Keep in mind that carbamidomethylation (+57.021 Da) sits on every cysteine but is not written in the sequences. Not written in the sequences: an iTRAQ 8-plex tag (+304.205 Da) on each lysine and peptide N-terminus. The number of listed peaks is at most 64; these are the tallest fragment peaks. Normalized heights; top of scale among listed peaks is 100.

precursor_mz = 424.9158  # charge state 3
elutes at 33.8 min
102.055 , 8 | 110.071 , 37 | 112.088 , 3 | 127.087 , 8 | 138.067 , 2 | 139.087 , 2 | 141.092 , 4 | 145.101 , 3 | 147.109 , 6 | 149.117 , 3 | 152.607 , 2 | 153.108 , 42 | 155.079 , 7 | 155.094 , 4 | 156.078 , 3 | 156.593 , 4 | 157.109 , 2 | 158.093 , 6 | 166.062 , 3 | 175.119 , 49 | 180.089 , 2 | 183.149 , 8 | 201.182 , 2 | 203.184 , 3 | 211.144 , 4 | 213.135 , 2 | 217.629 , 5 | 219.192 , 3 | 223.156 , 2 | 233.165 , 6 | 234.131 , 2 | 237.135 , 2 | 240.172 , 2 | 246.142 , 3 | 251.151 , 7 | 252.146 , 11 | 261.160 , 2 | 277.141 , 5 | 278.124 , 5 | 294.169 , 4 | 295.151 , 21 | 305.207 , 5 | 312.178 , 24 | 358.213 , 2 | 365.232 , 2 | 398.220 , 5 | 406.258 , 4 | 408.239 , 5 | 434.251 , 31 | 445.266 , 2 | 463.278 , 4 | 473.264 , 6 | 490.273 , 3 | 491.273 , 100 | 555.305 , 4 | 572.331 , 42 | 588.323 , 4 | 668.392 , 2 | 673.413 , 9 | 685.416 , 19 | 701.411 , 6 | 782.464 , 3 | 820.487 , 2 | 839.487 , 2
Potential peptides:
1. EGPLFIHR (secure, 99%)
Precursor mass error: -2.9 ppm; Share of listed intensity explained: 76%; Bonds covered: 7 of 7; Organism: Capra hircus; Observed mass: 1271.726 Da
Peak identities:
ion	m/z
b2	491.273
y1	175.119
y4	572.331
immonium H	110.071
b1	434.251
y2	312.178
y2-NH3	295.151
y5	685.416
immonium E	102.055
int. PL-CO	183.149
int. GP-CO	127.087
int. IH	251.151
int. GP	155.079
b2-H2O	473.264
b4	701.411
y1-NH3	158.093
int. LF-CO	233.165
int. FIH	398.220
y3-NH3	408.239
a1	406.258
y4-NH3	555.305
int. PL	211.144
y2 2+	156.593
a2	463.278
b3	588.323
y2-H2O	294.169
y6	782.464
immonium R-NH3	112.088
int. LF	261.160
y1-H2O	157.109
y3 2+	213.135
y7	839.487
int. PLF	358.213
int. IH-CO	223.156
y5-NH3	668.392

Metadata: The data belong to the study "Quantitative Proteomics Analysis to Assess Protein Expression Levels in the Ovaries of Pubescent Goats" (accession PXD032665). The sample derives from Capra hircus. Proteins were proteolysed with trypsin. Run on Q Exactive HF.